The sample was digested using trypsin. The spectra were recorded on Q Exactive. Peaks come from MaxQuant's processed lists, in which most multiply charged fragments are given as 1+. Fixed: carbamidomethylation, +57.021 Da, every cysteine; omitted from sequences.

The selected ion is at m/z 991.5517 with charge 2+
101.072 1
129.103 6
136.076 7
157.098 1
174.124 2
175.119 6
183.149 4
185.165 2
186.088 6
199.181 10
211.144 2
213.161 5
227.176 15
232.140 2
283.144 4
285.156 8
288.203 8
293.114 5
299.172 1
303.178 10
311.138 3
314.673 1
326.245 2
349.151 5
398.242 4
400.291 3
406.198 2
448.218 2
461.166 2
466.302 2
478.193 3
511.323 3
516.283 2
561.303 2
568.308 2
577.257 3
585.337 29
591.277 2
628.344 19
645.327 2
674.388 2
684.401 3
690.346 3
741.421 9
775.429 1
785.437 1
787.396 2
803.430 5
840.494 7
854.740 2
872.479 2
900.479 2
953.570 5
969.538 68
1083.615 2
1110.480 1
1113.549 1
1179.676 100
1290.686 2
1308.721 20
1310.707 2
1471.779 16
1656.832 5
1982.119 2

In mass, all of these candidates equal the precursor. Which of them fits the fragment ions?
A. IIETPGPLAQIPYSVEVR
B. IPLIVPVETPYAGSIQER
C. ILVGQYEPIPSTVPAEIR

C fits best. Matching the b and y ions to the spectrum gives 2 for A, 2 for B and 15 for C.

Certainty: very high
Fragment assignments: 101.072 is Q immonium | 129.103 is int(VG-CO) | 136.076 is Y immonium | 157.098 is int(VG) | 175.119 is y1 | 183.149 is int(PI-CO) | 185.165 is int(LV-CO) | 186.088 is int(GQ) | 199.181 is a2 | 211.144 is int(PI) | 213.161 is int(LV) | 227.176 is b2 | 285.156 is int(VGQ) | 288.203 is y2 | 293.114 is int(YE) | 326.245 is b3 | 349.151 is int(GQY) | 398.242 is int(LVGQ) | 448.218 is int(VGQY) | 478.193 is int(GQYE) | 511.323 is b5 | 568.308 is y5-NH3 | 585.337 is y5 | 674.388 is b6 | 684.401 is y6 | 803.430 is b7 | 872.479 is y8 | 900.479 is b8 | 969.538 is y9 | 1179.676 is y11 | 1308.721 is y12 | 1471.779 is y13